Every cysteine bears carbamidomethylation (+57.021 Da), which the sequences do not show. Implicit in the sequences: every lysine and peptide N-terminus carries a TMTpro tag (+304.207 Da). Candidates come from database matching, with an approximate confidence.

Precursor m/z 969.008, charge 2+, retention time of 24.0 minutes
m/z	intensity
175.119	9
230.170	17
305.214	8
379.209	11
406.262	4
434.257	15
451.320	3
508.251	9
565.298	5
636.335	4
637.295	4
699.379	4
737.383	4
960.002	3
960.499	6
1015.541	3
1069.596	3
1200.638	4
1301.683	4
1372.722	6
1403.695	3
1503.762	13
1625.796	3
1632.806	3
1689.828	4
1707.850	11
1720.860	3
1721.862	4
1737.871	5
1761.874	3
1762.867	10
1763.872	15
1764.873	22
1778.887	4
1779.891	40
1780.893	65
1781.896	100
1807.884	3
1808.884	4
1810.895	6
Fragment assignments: y(1) 175.119; whole tag 305.214; y(3) 379.209; a(1) 406.262; b(1) 434.257; y(4) 508.251; b(2) 565.298; b(3) 636.335; y(5) 637.295; b(4) 737.383; prec-H2O 2+ 960.002; prec-NH3 2+ 960.499; y(6) 1069.596; y(7) 1200.638; y(8) 1301.683; y(9) 1372.722; y(10) 1503.762
Top hit: EMATMKEEFGR (0.99)
Molecular formula: C71[13C]14H139N17[15N]4O25S2; Calculated mass: 1936.0043 Da; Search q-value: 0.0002; Source protein: Myosin-7 (Myh7, Q91Z83); Taxon: Mus musculus

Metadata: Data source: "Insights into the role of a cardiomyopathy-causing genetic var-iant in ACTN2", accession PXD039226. Material from Mus musculus was analysed. Conditions of this sample: strain: C57BL/6J; material: embryonic heart ventricle; time: embryonic day 15.5; multiplexed genotypes: wild type and homozygous Actn2 p.Met228Thr (6 each). Proteolytic enzyme: trypsin. Spectra from Q Exactive HF.